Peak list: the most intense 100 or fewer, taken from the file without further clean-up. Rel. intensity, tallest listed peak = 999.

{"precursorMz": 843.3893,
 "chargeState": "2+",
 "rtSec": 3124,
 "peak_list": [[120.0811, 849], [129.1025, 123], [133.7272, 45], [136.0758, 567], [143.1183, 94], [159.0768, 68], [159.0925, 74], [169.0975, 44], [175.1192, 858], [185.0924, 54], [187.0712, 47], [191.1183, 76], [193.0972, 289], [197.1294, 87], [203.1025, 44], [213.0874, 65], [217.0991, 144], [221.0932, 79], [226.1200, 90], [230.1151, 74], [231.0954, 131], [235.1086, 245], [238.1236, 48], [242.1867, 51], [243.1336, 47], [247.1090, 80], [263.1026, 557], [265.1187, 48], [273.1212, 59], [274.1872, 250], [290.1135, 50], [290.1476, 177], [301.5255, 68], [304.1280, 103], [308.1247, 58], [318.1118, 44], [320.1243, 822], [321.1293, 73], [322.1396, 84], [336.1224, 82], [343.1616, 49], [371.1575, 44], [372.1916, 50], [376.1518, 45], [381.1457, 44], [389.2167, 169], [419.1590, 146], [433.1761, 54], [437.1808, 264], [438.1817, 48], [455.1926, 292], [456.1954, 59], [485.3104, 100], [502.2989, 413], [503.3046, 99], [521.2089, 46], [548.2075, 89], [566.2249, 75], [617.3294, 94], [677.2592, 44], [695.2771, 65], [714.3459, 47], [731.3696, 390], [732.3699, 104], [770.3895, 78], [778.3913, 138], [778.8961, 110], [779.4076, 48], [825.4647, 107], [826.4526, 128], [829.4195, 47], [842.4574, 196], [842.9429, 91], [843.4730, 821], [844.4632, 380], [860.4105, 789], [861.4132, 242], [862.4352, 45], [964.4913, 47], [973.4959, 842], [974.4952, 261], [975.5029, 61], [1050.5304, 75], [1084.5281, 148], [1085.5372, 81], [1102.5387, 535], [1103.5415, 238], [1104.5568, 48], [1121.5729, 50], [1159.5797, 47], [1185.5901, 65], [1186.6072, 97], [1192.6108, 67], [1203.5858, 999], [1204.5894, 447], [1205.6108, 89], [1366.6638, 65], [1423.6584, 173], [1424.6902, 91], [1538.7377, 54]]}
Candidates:
- FDGYTEIENDLVDR	near certain, 99%
Modifications: none; Chemical formula: C73H108N18O28; Theoretical neutral mass: 1684.7580 Da; Precursor mass error: +3.6 ppm; Bond coverage: 12 of 13; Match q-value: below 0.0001; Precursor neutral mass: 1684.764 Da; Residues the ladder does not order: F1-D2
Marked peaks: Imm-F at 120.08, Imm-Y at 136.08, y1 at 175.12, int. GY-CO at 193.10, int. GY at 221.09, a2 at 235.11, int. EI at 243.13, int. YT-H2O at 247.11, b2 at 263.10, int. YT at 265.12, y2-NH3 at 273.12, y2 at 290.15, int. GYT-H2O at 304.13, b3 at 320.12, b3 isotope at 321.13, int. GYT at 322.14, int. DGY at 336.12, int. NDL at 343.16, y3-NH3 at 372.19, y3 at 389.22, y4 at 502.30, y4 isotope at 503.30, b5-H2O at 566.22, y5 at 617.33, y6-NH3 at 714.35, y6 at 731.37, y6 isotope at 732.37, y7 at 860.41, y7 isotope at 861.41, y8 at 973.50, y8 isotope at 974.50, y8 2nd isotope at 975.50, y9-H2O at 1084.53, y9-H2O isotope at 1085.54, y9 at 1102.54, y9 isotope at 1103.54, y10 at 1203.59, y10 isotope at 1204.59

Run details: This one is from Streptomyces peucetius subsp. caesius. Proteins were proteolysed with trypsin. Measured on Q Exactive HF (HCD).